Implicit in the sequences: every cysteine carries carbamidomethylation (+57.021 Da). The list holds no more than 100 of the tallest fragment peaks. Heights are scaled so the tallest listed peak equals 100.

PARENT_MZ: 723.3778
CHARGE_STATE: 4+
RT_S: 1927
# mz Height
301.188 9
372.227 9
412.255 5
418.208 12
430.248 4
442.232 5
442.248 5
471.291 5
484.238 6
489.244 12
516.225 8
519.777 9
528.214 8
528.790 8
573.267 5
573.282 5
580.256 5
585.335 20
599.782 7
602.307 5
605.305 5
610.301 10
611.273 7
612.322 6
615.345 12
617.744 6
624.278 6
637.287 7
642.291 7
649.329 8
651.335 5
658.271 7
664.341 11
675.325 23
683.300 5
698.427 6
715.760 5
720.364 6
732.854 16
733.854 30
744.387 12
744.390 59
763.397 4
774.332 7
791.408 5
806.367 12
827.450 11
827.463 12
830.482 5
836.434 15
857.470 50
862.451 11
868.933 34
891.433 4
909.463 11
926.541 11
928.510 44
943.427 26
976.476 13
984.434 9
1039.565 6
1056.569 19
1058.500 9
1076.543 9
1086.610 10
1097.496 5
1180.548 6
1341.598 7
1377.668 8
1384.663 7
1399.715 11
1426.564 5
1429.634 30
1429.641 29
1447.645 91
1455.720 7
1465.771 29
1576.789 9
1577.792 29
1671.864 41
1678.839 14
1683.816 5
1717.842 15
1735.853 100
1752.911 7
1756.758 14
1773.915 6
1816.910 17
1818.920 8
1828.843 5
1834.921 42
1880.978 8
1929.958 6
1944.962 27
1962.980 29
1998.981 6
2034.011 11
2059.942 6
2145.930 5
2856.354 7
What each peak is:
664.341 → y6+
763.397 → y7+
1377.668 → y13+
732.854 → y14++
1577.792 → y15+
1678.839 → y16+
1735.853 → y17+
1834.921 → y18+
1962.980 → y19+
2034.011 → y20+
615.345 → b6+
744.390 → b7+
857.470 → b8+
928.510 → b9+
1056.569 → b10+
528.790 → b10++
1671.864 → y17-CH4SO+
1717.842 → y17-H2O+
1816.910 → y18-H2O+
1944.962 → y19-H2O+
412.255 → b4-H2O+
519.777 → b10-H2O++
442.232 → internal EIAQ
Possible identities:
1. KVTTNAEIAQVGTISANGDKEVGEM[+15.9949]IAK, 90%
Theoretical neutral mass: 2889.4754 Da
Error: +2.3 ppm
Bonds covered: 12 of 27
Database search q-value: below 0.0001
Protein: Chaperonin GroEL (groEL, B8H163)
Residues: 137-164
Taxon: Caulobacter vibrioides
Residues whose order the peaks leave open: K1-A6, A16-E21, G23-K28

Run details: In terms of species, the sample is from Caulobacter vibrioides NA1000. The sample: strain: NA1000; material: whole cells. The proteins were cleaved with trypsin. The measurements were made on timsTOF Pro.